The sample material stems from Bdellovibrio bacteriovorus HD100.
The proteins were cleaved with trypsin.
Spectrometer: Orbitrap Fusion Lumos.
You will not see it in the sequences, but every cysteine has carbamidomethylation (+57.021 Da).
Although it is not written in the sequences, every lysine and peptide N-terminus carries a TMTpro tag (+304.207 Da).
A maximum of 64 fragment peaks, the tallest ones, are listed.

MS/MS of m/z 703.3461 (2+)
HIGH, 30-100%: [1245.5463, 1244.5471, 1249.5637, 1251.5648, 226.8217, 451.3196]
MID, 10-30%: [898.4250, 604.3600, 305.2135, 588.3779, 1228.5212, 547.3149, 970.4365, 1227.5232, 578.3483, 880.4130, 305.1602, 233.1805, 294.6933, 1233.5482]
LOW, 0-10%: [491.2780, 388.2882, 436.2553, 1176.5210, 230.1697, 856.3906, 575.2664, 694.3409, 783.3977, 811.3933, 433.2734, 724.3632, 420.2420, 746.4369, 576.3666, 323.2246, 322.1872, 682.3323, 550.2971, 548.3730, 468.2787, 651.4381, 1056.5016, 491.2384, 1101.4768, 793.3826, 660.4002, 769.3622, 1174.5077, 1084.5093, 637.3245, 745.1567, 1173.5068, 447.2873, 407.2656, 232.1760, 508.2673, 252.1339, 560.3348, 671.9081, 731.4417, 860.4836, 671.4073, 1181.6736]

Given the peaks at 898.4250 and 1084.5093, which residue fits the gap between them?
They sit 186.0843 apart, and that matches tryptophan (W) (residue mass 186.0793).

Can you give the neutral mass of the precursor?
With 1.00728 as the proton mass, (m/z − 1.00728) × 2 = 1404.678 Da.

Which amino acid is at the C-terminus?
R (arginine).

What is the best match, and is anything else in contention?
{"MNSSSSWFR": "99%"}

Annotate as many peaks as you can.
y2-NH3: 305.1602
tag ion: 305.2135
y2: 322.1872
b1: 436.2553
y3-NH3: 491.2384
y3: 508.2673
b2: 550.2971
b3: 637.3245
y5: 682.3323
p-H2O 2+: 694.3409
b4: 724.3632
y6: 769.3622
a5: 783.3977
b5-H2O: 793.3826
b5: 811.3933
y7: 856.3906
b6-H2O: 880.4130
b6: 898.4250
y8: 970.4365
b7: 1084.5093

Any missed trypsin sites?
No.

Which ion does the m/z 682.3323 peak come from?
m/z 682.3323 = y5; the last 5 residues (SSWFR), charge 1+.